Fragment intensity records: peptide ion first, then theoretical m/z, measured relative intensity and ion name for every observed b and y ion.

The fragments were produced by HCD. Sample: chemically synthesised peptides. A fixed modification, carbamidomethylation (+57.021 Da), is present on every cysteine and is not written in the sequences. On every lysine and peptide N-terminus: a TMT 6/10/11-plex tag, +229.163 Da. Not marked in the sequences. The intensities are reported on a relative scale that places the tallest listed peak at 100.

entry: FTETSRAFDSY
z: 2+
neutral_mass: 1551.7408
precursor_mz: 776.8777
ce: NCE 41
mz_array: [182.081,269.113,377.239,476.258,478.286,511.777,585.311,607.329,642.825,686.341,708.377,758.347,795.409,845.379,946.427,1075.469,1176.517]
intensity_array: [26,20,46,27,32,5,7,100,72,7,52,10,27,9,21,7,18]
ion: ["y1","y2","b1","b6++","b2","b7++","b8++","b3","b9++","b10++","b4","y6","b5","y7","y8","y9","y10"]

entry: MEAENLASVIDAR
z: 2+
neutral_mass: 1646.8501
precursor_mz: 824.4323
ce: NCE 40
mz_array: [175.119,246.156,361.211,474.267,490.253,561.290,660.367,690.333,731.405,804.376,844.489,917.460,958.532,988.497,1075.529,1087.574,1158.611,1287.682,1402.708,1473.746]
intensity_array: [35,100,11,1,19,10,3,14,3,25,2,9,3,5,4,1,3,2,1,1]
ion: ["y1","y2","b1","y4","b2","b3","y6","b4","y7","b5","y8","b6","y9","b7","b8","y10","y11","b10","b11","b12"]

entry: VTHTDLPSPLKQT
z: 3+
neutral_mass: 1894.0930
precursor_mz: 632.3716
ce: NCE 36
mz_array: [248.124,284.176,329.239,334.700,392.214,408.263,430.286,448.756,451.779,497.282,500.305,540.798,567.345,605.382,718.466,783.420,815.519,896.504,902.551,999.604]
intensity_array: [1,11,5,7,100,17,10,14,1,5,3,1,8,13,5,24,22,7,8,11]
ion: ["y2","b3++","b1","b4++","b5++","y5++","b2","b6++","y6++","b7++","y7++","b8++","b3","y3","y4","b5","y5","b6","y6","y7"]

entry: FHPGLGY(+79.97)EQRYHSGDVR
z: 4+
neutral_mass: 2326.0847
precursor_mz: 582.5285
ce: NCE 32
mz_array: [175.119,257.652,274.187,306.179,334.690,377.239,391.232,419.742,446.236,495.249,498.908,514.298,533.268,541.257,553.262,553.914,559.279,598.949,605.272,605.778,623.800,627.959,646.966,668.372,670.327,685.309,745.315,747.858,773.825,829.390,830.367,833.390,858.878,907.404]
intensity_array: [9,7,100,3,26,30,7,5,1,1,1,83,4,2,1,1,9,3,56,3,2,2,2,3,2,50,3,1,24,1,13,2,18,4]
ion: ["y1","b2++","y2","b3++","b4++","b1","b5++","b6++","y4","y8++","b10+++","b2","y5","b7++","b11+++","y13+++","y9++","b12+++","y15+++","b8++","y10++","b13+++","b14+++","b4","y6","b15+++","y11++","b10++","y12++","b11++","y13++","y7","y14++","y15++"]

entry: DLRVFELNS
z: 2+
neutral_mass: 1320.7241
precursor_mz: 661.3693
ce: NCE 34
mz_array: [106.050,220.093,333.177,345.197,357.229,430.763,458.281,495.285,551.827,608.848,614.382,860.519,977.541,989.562,1102.646]
intensity_array: [3,21,4,59,6,15,6,93,34,100,5,3,61,17,7]
ion: ["y1","y2","y3","b1","b4++","b5++","b2","b6++","b7++","b8++","b3","b5","y8","b6","b7"]

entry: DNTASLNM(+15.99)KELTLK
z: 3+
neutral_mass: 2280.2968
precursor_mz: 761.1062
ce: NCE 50
mz_array: [345.197,376.276,459.240,489.360,560.288,590.407,631.325,703.492,718.357,831.441,945.484]
intensity_array: [100,96,65,49,84,32,79,21,88,29,35]
ion: ["b1","y1","b2","y2","b3","y3","b4","y4","b5","b6","b7"]

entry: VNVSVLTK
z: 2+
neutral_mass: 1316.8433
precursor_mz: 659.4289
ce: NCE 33
mz_array: [329.239,376.276,443.282,477.323,542.350,590.407,629.382,689.476,728.450,776.508,841.534,875.576,942.582,989.619]
intensity_array: [77,100,49,48,46,53,44,29,54,76,32,21,20,71]
ion: ["b1","y1","b2","y2","b3","y3","b4","y4","b5","y5","b6","y6","b7","y7"]

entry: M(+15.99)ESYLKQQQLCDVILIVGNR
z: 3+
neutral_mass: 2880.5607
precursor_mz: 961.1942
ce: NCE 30
mz_array: [175.119,346.183,377.206,445.252,558.336,613.846,671.420,677.876,741.905,784.504,805.934,862.476,883.572,998.599,1000.005,1007.077,1049.539,1106.081,1158.630,1162.623,1188.667,1219.165,1253.188,1271.714,1354.744,1399.773,1527.831]
intensity_array: [43,43,23,50,47,30,43,30,37,43,27,50,90,30,100,30,57,43,70,30,43,33,37,57,27,33,23]
ion: ["y1","y3","b1","y4","y5","b6++","y6","b7++","b8++","y7","b9++","b10++","y8","y9","b12++","y15++","b13++","b14++","y10","b15++","y18++","b16++","y19++","y11","b7","y12","y13"]

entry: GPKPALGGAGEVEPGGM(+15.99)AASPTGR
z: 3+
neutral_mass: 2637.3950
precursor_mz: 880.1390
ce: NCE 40
mz_array: [175.119,232.140,287.192,333.188,371.255,384.244,419.781,430.241,455.300,509.243,511.842,517.273,540.352,568.863,588.310,604.382,632.893,659.347,697.414,741.502,746.948,811.469,838.555,863.404,888.506,917.017,920.425,1017.478,1022.676,1079.698,1136.719,1146.521,1207.756,1264.778,1393.820,1492.889,1621.931]
intensity_array: [9,7,11,1,19,2,3,26,33,6,22,18,18,32,16,24,42,22,100,19,23,25,2,2,1,2,4,10,8,5,5,2,4,3,8,3,4]
ion: ["y1","y2","b1","y3","b3++","b2","b4++","y4","b5++","y11++","b6++","y5","b7++","b8++","y6","b9++","b10++","y7","b11++","b3","b12++","b13++","b4","y9","b15++","b16++","y10","y11","b6","b7","b8","y12","b9","b10","b11","b12","b13"]

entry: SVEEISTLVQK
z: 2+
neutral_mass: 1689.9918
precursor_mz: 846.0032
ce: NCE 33
mz_array: [317.202,376.276,416.271,504.334,545.313,603.403,674.356,716.487,787.440,817.534,874.472,904.567,975.520,1017.651,1088.604,1146.693,1187.672,1275.736,1315.731,1374.804]
intensity_array: [55,76,45,93,57,64,100,33,69,33,36,81,26,33,36,26,38,24,14,10]
ion: ["b1","y1","b2","y2","b3","y3","b4","y4","b5","y5","b6","y6","b7","y7","b8","y8","b9","y9","b10","y10"]

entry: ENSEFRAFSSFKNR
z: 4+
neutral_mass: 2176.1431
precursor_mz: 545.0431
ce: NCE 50
mz_array: [175.119,289.162,323.714,359.213,397.248,440.764,473.256,484.280,496.754,496.947,557.814,560.288,593.333,605.806,649.322,668.351,689.330,692.838,766.373,836.399,967.552,1114.621,1185.658]
intensity_array: [100,15,3,65,2,4,64,12,19,5,8,50,13,2,4,7,53,2,3,9,4,2,2]
ion: ["y1","y2","y3++","b1","y4++","y5++","b2","y6++","b6++","y10+++","y7++","b3","y8++","b8++","b9++","b13+++","b4","b10++","b11++","b5","y6","y7","y8"]